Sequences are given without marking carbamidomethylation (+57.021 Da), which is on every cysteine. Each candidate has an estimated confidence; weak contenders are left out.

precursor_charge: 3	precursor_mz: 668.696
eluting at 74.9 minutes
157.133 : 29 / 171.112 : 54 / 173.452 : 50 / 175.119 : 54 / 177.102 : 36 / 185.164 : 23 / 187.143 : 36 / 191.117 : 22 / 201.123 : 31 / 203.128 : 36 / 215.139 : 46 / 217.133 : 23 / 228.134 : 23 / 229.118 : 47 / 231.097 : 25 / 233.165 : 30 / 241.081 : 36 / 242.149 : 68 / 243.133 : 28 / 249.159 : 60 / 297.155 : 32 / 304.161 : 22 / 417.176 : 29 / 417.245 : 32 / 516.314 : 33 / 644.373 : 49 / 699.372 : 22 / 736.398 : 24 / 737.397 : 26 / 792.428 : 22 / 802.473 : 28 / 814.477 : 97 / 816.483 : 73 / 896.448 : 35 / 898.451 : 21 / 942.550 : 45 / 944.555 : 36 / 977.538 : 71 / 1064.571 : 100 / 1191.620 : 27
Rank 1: VAALGSEAGGTLYGLQVLER
ID confidence: high, 99%
Modified residues: none | Elemental formula: C88H146N24O29 | Species: Escherichia coli | Neutral mass: 2003.066 Da | Order taken from the database: V1-A2, L4-A8, G9-L12, G14-L15
Assigned peaks: {"y7": 814.477, "y8": 977.538, "b3": 242.149, "b2": 171.112, "y1": 175.119, "y5": 644.373, "b11-H2O": 896.448, "y4": 516.314, "y3": 417.245, "y2": 304.161, "b8": 699.372}

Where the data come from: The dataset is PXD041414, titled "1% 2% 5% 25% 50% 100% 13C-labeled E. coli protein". The sample material stems from Escherichia coli. Escherichia coli was grown in M9 medium with glucose at several 13C atom abundances (natural abundance up to 99%) to provide partially labelled proteomes for developing and testing Aerith, a software tool that simulates and visualises isotopic envelopes of labelled peptides and metabolites. A few 50% runs were re-acquired with different precursor isolation windows. Sample details: material: cells; medium: M9 minimal medium with glucose; extract: TCA-acetone protein extract, FASP tryptic digest; treatment: 13C-glucose labelling; dose: 5% 13C atom abundance. The digest was prepared with trypsin. Instrument: Orbitrap Fusion, HCD.